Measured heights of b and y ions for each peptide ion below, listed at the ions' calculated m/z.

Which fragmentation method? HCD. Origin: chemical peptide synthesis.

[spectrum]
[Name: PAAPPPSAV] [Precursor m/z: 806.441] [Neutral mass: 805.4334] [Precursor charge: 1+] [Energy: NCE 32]
mass  Abund  assignment
169.10  3  b2
240.13  4  b3
337.19  8  b4
373.21  8  y4
434.24  4  b5
470.26  49  y5
567.31  100  y6
638.35  6  y7
689.36  3  b8

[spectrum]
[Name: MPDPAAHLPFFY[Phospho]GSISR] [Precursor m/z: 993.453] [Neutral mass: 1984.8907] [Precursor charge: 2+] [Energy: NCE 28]
mass  Abund  assignment
175.12  1  y1
262.15  3  y2
344.13  2  b3
512.22  2  b5
519.29  2  y5
583.25  8  b6
702.33  9  y11++
720.31  13  b7
737.85  2  y12++
773.37  2  y13++
821.89  100  y14++
833.40  31  b8
879.41  20  y15++
909.39  2  y7
927.93  11  y16++
1056.46  2  y8
1153.51  83  y9
1266.59  22  y10
1403.65  13  y11
1474.69  5  y12
1642.78  2  y14

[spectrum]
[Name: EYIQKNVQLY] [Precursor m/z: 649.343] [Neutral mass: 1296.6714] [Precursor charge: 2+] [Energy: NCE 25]
mass  Abund  assignment
182.08  100  y1
293.11  67  b2
295.17  83  y2
406.20  17  b3
423.22  6  y3
438.23  11  b7++
446.75  11  y7++
502.26  33  b8++
503.29  11  y8++
558.81  39  b9++
764.43  22  y6
776.39  28  b6
875.46  50  b7
892.49  28  y7
1003.52  67  b8
1005.57  33  y8
1116.60  17  b9

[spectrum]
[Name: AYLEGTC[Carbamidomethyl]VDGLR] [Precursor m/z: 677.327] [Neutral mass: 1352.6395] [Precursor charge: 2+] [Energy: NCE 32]
mass  Abund  assignment
175.12  10  y1
235.11  74  b2
288.20  1  y2
345.22  39  y3
348.19  17  b3
360.18  2  y6++
410.70  1  y7++
460.25  13  y4
477.23  3  b4
503.73  2  y9++
559.32  9  y5
560.28  4  y10++
719.35  23  y6
820.40  17  y7
877.42  100  y8
1006.46  77  y9
1119.55  40  y10

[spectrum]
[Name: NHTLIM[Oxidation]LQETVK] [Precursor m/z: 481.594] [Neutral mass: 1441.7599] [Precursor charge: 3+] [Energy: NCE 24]
mass  Abund  assignment
147.11  14  y1
246.18  4  y2
252.11  12  b2
290.17  6  b5++
302.67  2  y5++
347.23  9  y3
353.16  7  b3
359.21  4  y6++
363.68  58  b6++
420.23  8  b7++
432.73  21  y7++
466.24  54  b4
476.27  30  y4
489.27  4  y8++
548.78  3  b9++
579.32  95  b5
604.33  51  y5
717.41  100  y6
726.36  40  b6
839.44  5  b7
864.45  25  y7

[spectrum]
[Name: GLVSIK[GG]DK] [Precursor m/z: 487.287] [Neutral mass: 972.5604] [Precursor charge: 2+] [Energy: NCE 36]
mass  Abund  assignment
147.11  6  y1
171.11  40  b2
262.14  14  y2
270.18  5  b3
357.21  3  b4
414.23  2  b7++
504.28  70  y3
617.36  34  y4
704.39  100  y5
803.46  35  y6

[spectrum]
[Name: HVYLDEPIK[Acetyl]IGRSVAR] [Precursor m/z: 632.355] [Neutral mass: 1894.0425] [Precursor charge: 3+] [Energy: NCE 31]
mass  Abund  assignment
175.12  3  y1
237.13  21  b2
400.20  2  b3
513.28  1  b4
569.86  12  y10++
634.38  21  y11++
691.89  9  y12++
748.43  13  y13++
757.35  1  b6
829.96  100  y14++
879.50  24  y15++

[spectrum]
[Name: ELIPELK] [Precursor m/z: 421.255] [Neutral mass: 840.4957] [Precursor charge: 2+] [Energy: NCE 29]
mass  Abund  assignment
147.11  26  y1
243.13  12  b2
243.65  10  y4++
260.20  38  y2
389.24  4  y3
453.27  4  b4
486.29  100  y4
599.38  16  y5
695.40  2  b6

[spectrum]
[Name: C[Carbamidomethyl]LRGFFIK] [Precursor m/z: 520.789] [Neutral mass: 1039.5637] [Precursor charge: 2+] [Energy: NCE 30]
mass  Abund  assignment
147.11  59  y1
260.20  19  y2
274.12  2  b2
317.66  4  b5++
391.19  7  b6++
407.27  3  y3
430.22  3  b3
487.24  1  b4
611.36  3  y5
634.31  24  b5
767.46  1  y6
781.38  100  b6
894.47  62  b7

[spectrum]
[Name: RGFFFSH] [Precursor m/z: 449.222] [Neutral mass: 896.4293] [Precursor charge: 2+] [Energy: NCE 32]
mass  Abund  assignment
156.08  100  y1
243.11  20  y2
361.20  8  b3
390.18  2  y3
508.27  25  b4
655.34  18  b5
741.34  1  y6
742.37  23  b6

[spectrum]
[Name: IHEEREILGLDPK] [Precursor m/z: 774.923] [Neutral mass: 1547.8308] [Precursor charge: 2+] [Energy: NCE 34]
mass  Abund  assignment
147.11  19  y1
244.17  100  y2
251.15  9  b2
359.19  2  y3
380.19  4  b3
397.69  2  b6++
454.24  3  b7++
529.30  2  y5
539.29  3  b9++
653.34  2  b11++
665.34  2  b5
718.38  1  y12++
794.38  4  b6
907.46  3  b7
1020.55  2  b8
1077.57  6  b9
1190.65  3  b10
1298.70  2  y11
1305.68  80  b11

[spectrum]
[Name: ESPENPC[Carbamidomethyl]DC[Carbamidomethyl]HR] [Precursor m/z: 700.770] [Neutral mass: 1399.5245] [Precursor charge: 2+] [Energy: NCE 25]
mass  Abund  assignment
175.12  2  y1
217.08  2  b2
422.66  4  y6++
443.18  2  b4
472.21  5  y3
479.68  9  y7++
544.21  2  y8++
557.22  5  b5
587.24  3  y4
592.73  100  y9++
636.25  11  y10++
844.32  43  y6
958.36  11  y7
1087.40  2  y8
1184.46  4  y9